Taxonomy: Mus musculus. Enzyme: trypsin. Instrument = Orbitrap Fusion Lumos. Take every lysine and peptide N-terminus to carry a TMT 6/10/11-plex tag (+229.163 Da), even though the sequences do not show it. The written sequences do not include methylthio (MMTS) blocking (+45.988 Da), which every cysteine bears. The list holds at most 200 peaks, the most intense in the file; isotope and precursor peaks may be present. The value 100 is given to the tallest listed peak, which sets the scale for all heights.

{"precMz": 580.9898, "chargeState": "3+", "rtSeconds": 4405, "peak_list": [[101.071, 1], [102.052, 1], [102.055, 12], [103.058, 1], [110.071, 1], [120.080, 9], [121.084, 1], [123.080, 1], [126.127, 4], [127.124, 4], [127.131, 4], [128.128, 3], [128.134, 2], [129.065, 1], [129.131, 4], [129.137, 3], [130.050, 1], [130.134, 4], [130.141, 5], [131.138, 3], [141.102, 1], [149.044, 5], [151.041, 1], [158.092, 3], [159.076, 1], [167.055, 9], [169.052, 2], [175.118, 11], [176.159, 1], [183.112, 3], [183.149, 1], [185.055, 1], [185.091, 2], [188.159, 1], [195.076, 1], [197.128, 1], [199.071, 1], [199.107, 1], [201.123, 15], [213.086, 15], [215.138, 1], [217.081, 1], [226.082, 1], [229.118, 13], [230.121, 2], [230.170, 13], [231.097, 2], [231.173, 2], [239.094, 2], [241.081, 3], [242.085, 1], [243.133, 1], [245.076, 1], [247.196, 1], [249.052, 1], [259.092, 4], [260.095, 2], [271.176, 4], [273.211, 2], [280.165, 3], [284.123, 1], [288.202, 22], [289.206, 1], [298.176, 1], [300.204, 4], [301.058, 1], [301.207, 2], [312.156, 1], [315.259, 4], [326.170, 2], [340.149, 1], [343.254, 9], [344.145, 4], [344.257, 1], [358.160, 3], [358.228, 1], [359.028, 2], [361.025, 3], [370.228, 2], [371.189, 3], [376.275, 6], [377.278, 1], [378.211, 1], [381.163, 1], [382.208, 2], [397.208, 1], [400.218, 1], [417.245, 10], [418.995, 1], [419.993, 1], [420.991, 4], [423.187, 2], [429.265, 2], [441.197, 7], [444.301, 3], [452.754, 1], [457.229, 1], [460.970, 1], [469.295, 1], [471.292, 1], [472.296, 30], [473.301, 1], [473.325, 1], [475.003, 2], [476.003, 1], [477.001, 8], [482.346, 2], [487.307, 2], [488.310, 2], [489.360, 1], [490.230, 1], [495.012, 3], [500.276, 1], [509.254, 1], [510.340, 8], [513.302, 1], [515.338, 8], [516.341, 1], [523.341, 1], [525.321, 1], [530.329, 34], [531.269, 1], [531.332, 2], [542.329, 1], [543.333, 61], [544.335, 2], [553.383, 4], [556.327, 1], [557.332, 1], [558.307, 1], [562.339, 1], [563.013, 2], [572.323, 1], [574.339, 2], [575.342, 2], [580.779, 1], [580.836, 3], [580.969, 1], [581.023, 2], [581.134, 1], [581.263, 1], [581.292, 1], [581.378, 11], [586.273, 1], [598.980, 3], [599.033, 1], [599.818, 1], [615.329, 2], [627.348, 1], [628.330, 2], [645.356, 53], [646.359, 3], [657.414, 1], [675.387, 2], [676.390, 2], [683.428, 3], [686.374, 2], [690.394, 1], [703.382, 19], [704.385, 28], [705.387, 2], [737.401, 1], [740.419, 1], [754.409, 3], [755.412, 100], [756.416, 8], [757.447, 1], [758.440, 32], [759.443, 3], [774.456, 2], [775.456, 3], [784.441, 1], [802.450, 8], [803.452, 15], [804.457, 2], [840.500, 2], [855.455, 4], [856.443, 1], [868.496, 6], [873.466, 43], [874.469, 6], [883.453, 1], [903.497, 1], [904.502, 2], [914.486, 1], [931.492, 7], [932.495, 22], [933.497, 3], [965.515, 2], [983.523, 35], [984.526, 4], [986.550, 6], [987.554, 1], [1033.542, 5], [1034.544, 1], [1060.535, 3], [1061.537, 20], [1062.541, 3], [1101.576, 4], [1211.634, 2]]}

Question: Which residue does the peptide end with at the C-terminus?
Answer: Arginine, i.e. R.

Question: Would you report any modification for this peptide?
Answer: The answer is no.

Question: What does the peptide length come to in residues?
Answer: Residue count: 13.

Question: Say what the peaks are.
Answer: b(5) 755.412, b(3) 543.333, y(5) 645.356, y(7) 873.466, b(7) 983.523, y(4) 530.329, y(6) 758.440, b(2) 472.296, y(2) 288.202, int(PD) 213.086, int(DI-CO) 201.123, int(DI) 229.118, cleaved tag 230.170, imm(E) 102.055, y(1) 175.118, y(3) 417.245, b(1) 343.254, a(3) 515.338, b(5) M+1 756.416, int(PDID) 441.197, b(6) 868.496, y(8) 986.550, y(7) M+1 874.469, reporter 130.141, y(2)-NH3 271.176, b(7) M+1 984.526, int(DID) 344.145, reporter 127.131, reporter 129.131, reporter 127.124, reporter 130.134, a(1) 315.259, y(9) 1101.576, y(7)-H2O 855.455, reporter 126.127, int(DLE) 358.160, reporter 128.128, y(5) M+1 646.359, y(1)-NH3 158.092, y(6) M+1 759.443, reporter 129.137, reporter 131.138, a(2) 444.301, b(3) M+1 544.335, int(PD-CO) 185.091, int(PDI) 326.170, reporter 128.134, b(7)-H2O 965.515, y(4) M+1 531.332, cleaved tag M+1 231.173, b(9) 1211.634, y(5)-NH3 628.330, a(6) 840.500, int(DI) M+1 230.121, y(2) M+1 289.206, b(1) M+1 344.257, int(LE-CO) 215.138, b(3)-H2O 525.321, y(3)-NH3 400.218, b(2) M+1 473.301, y(10)²⁺ 599.818, b(5)-H2O 737.401, int(APD) 284.123, int(LE) 243.133, y(4)-NH3 513.302, imm(E) M+1 103.058, y(5)-H2O 627.348, y(8) M+1 987.554, a(3) M+1 516.341, y(7)-NH3 856.443, int(DLE-H2O) 340.149, int(APDI) 397.208, int(DIDL) 457.229

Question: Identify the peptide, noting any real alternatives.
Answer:
* LEAPDIDLDLELR 0.99

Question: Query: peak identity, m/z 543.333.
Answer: m/z 543.333 represents b(3), namely the first 3 residues (LEA), charge 1+.

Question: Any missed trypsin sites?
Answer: None.